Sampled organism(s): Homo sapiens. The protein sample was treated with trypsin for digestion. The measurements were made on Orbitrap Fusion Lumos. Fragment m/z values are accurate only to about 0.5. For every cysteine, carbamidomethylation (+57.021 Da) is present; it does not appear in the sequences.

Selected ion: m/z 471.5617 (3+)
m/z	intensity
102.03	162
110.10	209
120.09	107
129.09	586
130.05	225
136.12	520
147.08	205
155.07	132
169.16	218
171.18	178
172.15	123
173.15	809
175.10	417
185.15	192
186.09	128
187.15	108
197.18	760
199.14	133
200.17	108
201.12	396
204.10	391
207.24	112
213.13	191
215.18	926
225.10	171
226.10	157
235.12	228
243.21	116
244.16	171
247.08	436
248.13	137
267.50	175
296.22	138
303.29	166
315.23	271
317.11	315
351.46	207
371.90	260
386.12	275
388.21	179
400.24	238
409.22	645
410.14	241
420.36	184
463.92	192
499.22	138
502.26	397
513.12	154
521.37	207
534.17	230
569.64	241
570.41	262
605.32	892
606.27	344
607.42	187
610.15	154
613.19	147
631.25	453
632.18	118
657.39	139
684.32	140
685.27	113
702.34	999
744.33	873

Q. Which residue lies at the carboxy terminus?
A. Arginine, i.e. R.

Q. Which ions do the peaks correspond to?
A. 110.10 [imm. H]; 136.12 [imm. Y]; 175.10 [y1]; 247.08 [a2]; 371.90 [y6 2+]; 409.22 [y3]; 410.14 [y3 M+1]; 420.36 [y7 2+]; 463.92 [y8 2+]; 521.37 [y9 2+]; 605.32 [y5]; 606.27 [y5 M+1]

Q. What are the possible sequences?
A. [-17.0265]-QYPDSPHPVPHR (fairly confident); alternatively [-17.0265]-QYPDSHPPVPHR (doubtful)
The peaks leave doubt about the order of one residue pair.

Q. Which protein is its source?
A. Regulation of nuclear pre-mRNA domain-containing protein 2 (RPRD2, Q5VT52), residues 961 to 972.

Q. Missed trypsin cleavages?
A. Zero.